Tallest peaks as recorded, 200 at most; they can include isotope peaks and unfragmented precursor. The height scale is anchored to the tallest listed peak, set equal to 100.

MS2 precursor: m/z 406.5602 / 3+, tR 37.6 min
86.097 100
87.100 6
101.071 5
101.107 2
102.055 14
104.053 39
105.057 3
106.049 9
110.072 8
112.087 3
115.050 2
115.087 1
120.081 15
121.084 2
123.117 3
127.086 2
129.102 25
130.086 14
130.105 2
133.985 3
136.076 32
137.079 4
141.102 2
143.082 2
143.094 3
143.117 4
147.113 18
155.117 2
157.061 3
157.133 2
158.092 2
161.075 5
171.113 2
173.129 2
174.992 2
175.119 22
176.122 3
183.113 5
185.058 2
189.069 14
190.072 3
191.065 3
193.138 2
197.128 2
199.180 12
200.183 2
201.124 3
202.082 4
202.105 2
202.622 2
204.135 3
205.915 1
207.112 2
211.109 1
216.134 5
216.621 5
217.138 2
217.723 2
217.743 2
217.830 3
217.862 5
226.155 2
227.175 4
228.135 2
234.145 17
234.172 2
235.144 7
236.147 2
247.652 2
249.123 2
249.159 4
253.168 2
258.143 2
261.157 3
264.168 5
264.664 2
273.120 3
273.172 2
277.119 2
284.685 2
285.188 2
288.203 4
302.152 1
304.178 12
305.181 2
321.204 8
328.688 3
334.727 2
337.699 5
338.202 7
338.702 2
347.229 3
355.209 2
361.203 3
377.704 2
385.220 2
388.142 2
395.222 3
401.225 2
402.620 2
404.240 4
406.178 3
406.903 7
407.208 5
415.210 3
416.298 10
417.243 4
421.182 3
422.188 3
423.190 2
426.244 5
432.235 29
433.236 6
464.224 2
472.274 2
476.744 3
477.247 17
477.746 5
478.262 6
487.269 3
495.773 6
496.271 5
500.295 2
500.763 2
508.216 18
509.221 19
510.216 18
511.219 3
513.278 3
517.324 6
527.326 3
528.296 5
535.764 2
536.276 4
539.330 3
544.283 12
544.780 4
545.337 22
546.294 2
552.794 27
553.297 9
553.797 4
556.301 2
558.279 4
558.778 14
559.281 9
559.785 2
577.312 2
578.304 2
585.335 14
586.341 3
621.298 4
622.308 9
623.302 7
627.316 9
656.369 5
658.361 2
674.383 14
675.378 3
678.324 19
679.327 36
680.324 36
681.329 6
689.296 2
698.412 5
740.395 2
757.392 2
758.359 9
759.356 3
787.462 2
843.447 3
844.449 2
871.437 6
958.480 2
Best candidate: INQRLDMLSK
Match confidence: very high
Other candidates: nothing close
Formula: C51H92N16O16S
Theoretical neutral mass: 1216.6598 Da
Bonds covered: 6 of 9
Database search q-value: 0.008
Protein match: A-kinase anchor protein 8 (Akap8, Q9DBR0)
Position in protein: 96-105
What each peak is: L/I immonium = 86.10, M immonium = 104.05, y9^2+ = 552.79, y1-H2O = 129.10, y1 = 147.11, y2 = 234.15, y1-NH3 = 130.09, y9-NH3^2+ = 544.28, y9^2+ isotope = 553.30, b7 = 871.44, y8^2+ = 495.77, y4 = 478.26, L/I immonium isotope = 87.10, Q immonium = 101.07, y8^2+ isotope = 496.27, y2-H2O = 216.13, y9^2+ 2nd isotope = 553.80, y9-NH3^2+ isotope = 544.78, b9^2+ = 536.28, R-NH3 immonium = 112.09, M immonium isotope = 105.06, a7 = 843.45, internal-QRLD = 513.28, y3 = 347.23, K immonium = 101.11, a7 isotope = 844.45, b6 = 740.40, b2 = 228.14, y1-H2O isotope = 130.11, internal-RLD = 385.22, b2-NH3 = 211.11
Likely also present: MGLSMDR [z=2] - y1 = 175.12, b2 = 189.07, b3 = 302.15, y4 = 508.22, y5 = 621.30, y6 = 678.32

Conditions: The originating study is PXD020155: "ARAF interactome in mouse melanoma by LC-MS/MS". organism=Mus musculus. Sample conditions: strain: NRAS-mutated mouse melanoma cells; material: cultured melanoma cells; medium: HAM F-12 with 10% fetal bovine serum; extract: anti-ARAF immunoprecipitation, on-bead tryptic digest. Protease for the digest: trypsin. Setup: Q Exactive HF-X, HCD.